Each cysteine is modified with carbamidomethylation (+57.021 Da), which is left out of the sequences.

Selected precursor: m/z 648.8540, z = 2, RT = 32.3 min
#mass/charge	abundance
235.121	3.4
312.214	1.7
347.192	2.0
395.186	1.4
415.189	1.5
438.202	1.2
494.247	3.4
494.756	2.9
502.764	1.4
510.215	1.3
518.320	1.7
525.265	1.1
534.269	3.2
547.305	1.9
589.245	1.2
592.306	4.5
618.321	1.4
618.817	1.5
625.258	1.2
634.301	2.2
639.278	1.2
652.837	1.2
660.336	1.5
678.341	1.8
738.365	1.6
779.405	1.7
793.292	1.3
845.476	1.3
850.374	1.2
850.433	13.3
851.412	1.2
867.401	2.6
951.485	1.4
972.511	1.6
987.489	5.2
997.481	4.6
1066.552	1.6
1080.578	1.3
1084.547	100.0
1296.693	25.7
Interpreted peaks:
347.192  y3
494.247  y9++
534.269  y10-NH3++
547.305  y5
592.306  y11++
660.336  y6-H2O
678.341  y6
779.405  y7
850.433  y8
987.489  y9
1066.552  y10-H2O
1084.547  y10
1296.693  precursor
ID: IVPHATMSIEAK
Confidence in the match: near certain, 99%
Modifications: none
Formula: C57H97N15O17S
Monoisotopic mass: 1295.6908 Da
Explained intensity: 78%
Backbone bonds with an ion: 8 of 11
Precursor neutral mass: 1295.693 Da
Stretches of unproven order: S8-I9, E10-K12

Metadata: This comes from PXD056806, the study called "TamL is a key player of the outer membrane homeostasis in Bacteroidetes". Material from Flavobacterium johnsoniae was analysed. Sample conditions: medium: CYE medium. Peptides were produced with trypsin as the protease. MS/MS acquired on timsTOF Pro.